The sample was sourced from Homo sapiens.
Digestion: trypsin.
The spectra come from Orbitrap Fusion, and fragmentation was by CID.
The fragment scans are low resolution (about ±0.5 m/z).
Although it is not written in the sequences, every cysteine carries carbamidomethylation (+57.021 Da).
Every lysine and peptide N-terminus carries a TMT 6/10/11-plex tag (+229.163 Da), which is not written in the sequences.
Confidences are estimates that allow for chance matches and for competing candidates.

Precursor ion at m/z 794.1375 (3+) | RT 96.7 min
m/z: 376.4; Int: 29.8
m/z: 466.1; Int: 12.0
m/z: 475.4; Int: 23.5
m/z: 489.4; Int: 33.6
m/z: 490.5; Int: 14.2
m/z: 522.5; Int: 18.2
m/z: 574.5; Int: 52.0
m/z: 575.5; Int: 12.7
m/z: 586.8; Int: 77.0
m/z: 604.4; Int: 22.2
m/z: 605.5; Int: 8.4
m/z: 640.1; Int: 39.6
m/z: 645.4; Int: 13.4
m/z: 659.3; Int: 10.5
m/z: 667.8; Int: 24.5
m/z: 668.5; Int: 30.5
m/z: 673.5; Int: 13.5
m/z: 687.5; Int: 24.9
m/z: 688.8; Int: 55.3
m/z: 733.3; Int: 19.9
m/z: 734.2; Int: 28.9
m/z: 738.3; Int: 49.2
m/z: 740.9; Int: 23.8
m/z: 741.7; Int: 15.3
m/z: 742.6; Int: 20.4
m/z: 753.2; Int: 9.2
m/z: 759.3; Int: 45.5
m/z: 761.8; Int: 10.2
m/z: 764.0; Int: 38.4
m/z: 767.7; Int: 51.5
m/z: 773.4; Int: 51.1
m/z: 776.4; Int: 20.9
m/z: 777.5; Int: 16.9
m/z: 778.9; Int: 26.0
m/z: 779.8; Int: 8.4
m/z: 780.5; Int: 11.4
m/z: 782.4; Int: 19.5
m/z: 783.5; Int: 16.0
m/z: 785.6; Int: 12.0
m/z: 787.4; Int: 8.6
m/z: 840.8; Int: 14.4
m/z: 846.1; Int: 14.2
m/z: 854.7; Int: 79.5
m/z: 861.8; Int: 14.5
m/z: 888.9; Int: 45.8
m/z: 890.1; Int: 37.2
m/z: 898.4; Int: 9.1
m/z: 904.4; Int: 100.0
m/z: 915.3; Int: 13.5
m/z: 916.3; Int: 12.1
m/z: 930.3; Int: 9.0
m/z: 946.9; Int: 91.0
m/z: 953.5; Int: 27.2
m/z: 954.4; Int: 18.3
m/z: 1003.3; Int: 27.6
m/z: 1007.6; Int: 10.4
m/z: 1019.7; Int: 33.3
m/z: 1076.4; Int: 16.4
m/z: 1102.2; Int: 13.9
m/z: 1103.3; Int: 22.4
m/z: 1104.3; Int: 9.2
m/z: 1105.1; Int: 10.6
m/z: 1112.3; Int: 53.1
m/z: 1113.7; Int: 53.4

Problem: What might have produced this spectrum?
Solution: KTNQLQYMQNVVVK [almost certain]

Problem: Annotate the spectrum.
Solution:
mz,ion
376.4,y1
466.1,b4(2+)
475.4,y2
522.5,b5(2+)
574.5,y3
575.5,y3 13C
586.8,b6(2+)
673.5,y4
785.6,b3-NH3
854.7,b10(2+)
904.4,b11(2+)
953.5,b12(2+)
1003.3,b13(2+)

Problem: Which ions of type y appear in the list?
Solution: y1, y2, y3 and y4.